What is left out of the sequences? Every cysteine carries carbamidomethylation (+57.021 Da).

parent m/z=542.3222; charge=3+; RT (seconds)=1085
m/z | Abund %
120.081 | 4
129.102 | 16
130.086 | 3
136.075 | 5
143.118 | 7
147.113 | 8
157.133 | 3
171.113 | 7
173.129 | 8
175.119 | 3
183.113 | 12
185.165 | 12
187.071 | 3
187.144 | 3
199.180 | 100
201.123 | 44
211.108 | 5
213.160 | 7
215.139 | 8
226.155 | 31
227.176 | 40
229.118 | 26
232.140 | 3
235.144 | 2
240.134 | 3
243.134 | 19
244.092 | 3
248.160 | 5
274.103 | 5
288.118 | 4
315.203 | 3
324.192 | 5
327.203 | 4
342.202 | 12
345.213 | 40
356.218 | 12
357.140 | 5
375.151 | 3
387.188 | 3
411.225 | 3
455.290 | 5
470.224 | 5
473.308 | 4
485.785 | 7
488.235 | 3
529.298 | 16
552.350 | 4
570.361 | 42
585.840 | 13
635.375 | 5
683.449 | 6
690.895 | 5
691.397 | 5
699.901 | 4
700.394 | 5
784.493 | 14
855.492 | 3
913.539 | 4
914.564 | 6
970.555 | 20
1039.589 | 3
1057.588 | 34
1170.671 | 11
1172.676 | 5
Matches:
* LLEVLSGETLPKPTK: secure, 99%
Mods: none
Molecular formula: C74H129N17O23
Monoisotopic mass: 1623.9447 Da
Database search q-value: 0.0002
Species: Mus musculus
Measured neutral mass: 1623.945 Da
Marked peaks:
* 147.113 = y1
* 248.160 = y2
* 345.213 = y3
* 473.308 = y4
* 570.361 = y5
* 683.449 = y6
* 784.493 = y7
* 913.539 = y8
* 970.555 = y9
* 485.785 = y9++
* 1057.588 = y10
* 529.298 = y10++
* 1170.671 = y11
* 585.840 = y11++
* 635.375 = y12++
* 699.901 = y13++
* 227.176 = b2
* 356.218 = b3
* 455.290 = b4
* 129.102 = y1-H2O
* 130.086 = y1-NH3
* 327.203 = y3-H2O
* 552.350 = y5-H2O
* 690.895 = y13-H2O++
* 199.180 = a2
* 173.129 = internal-LS-CO
* 183.113 = internal-LS-H2O
* 185.165 = internal-VL-CO
* 187.071 = internal-GE
* 187.144 = internal-TL-CO
* 201.123 = internal-LS
* 211.108 = internal-EV-H2O
* 213.160 = internal-VL
* 215.139 = internal-TL
* 226.155 = internal-PK
* 229.118 = internal-EV
* 243.134 = internal-LE
* 274.103 = internal-SGE
* 288.118 = internal-GET
* 324.192 = internal-LEV-H2O
* 342.202 = internal-LEV
* 375.151 = internal-SGET
* 387.188 = internal-LSGE
* 691.397 = y13-H2O++ 13C

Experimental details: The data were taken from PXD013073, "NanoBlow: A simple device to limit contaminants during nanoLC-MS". Taxonomy: Mus musculus. Experimental condition: material: brain tryptic digest; dose: 500 ng peptide injected. Proteolytic enzyme: trypsin. These are HCD spectra acquired on Q Exactive.